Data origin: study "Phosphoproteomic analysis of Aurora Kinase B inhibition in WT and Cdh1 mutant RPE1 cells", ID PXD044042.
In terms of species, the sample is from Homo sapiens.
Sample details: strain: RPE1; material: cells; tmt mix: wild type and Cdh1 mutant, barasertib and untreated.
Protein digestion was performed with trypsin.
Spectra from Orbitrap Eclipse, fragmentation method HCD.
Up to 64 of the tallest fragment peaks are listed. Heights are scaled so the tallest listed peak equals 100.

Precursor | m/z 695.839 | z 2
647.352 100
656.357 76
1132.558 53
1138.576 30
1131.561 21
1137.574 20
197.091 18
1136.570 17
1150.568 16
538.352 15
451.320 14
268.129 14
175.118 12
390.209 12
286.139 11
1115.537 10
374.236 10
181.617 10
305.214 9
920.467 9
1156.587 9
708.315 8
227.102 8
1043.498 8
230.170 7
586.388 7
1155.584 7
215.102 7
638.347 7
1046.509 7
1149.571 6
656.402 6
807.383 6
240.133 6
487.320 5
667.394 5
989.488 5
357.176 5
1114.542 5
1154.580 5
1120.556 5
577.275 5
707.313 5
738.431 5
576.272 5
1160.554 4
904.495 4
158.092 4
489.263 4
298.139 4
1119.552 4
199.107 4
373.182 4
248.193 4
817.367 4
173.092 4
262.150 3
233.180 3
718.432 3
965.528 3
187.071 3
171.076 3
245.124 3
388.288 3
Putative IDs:
#1 (tmtpro)-S(ph)LVMGEQSR: 0.99
Modified residues: a TMTpro tag on the N-terminus and phosphorylation on S1; Molecular formula: C48[13C]7H97N14[15N]2O21PS; Theoretical neutral mass: 1389.6648 Da; Explained intensity: 10%; Measured neutral mass: 1389.663 Da
Explained peaks: 175.118 = y1, 390.209 = y3, 305.214 = cleaved tag, 586.388 = b3-H3PO4, 487.320 = b2-H3PO4, 707.313 = y6, 576.272 = y5, 158.092 = y1-NH3, 373.182 = y3-NH3, 262.150 = y2, 245.124 = y2-NH3